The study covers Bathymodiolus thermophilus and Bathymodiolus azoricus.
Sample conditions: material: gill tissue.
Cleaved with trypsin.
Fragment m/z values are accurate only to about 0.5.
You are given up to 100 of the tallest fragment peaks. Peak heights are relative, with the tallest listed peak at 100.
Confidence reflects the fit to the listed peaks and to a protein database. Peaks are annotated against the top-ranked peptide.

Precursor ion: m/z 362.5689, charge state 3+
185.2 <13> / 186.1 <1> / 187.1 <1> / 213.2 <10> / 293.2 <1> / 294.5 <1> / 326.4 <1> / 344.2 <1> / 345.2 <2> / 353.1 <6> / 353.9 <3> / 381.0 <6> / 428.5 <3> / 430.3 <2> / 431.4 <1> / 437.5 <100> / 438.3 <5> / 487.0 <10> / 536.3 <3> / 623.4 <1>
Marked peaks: y7++ 381.0, y8++ +I 437.5, y9++ +V 487.0, b2 +LV 213.2, y8-H2O++ 428.5, a2 185.2
Assignment: LVIGDKITVK
Assignment confidence: fairly high
Chemical formula: C50H92N12O14; Calculated monoisotopic mass: 1084.6856 Da; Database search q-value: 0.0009; Neutral mass: 1084.685 Da